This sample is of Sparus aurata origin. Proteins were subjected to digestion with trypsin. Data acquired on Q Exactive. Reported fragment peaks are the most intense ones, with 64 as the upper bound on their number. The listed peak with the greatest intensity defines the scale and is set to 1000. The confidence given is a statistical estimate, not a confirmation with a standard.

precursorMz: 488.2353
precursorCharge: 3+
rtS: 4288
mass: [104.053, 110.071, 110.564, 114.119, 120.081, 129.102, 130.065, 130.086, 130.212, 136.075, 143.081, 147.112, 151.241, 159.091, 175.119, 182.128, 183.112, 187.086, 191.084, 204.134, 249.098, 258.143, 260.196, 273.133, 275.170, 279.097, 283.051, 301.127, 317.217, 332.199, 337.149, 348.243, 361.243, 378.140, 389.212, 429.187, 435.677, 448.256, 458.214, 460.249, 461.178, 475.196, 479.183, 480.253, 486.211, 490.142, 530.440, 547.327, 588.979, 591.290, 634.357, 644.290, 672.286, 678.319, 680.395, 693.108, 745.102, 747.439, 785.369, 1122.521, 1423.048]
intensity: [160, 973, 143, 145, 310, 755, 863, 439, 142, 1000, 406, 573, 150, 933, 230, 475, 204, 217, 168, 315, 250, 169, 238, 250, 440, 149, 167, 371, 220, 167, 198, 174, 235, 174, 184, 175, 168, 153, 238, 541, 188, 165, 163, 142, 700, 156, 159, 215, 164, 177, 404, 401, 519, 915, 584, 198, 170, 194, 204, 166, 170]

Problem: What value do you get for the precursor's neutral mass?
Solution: Multiplying (m/z − 1.00728) by 3 gives a neutral mass of 1461.684 Da.

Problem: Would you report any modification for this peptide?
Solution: No modification to report.

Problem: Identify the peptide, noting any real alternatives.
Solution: HYGAGWLSMANAGK
Probability: 0.99
Not ruled out: none close

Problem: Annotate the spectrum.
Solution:
147.112  y1
204.134  y2
275.170  y3
389.212  y4
460.249  y5
591.290  y6
678.319  y7
301.127  b2
429.187  b4
486.211  b5
672.286  b6
785.369  b7
129.102  y1-H2O
130.086  y1-NH3
258.143  y3-NH3
273.133  a2
458.214  a5
644.290  a6
104.053  M immonium
110.071  H immonium
136.075  Y immonium
159.091  W immonium

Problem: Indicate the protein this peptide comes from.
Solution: Peptidyl-prolyl cis-trans isomerase (PPIB, A0A671WUB1), residues 132 to 145.

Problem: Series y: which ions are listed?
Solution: y1, y2, y3, y4, y5, y6 and y7.

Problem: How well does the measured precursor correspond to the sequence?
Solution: m/z (calc) = 488.2347; error = +1.2 ppm.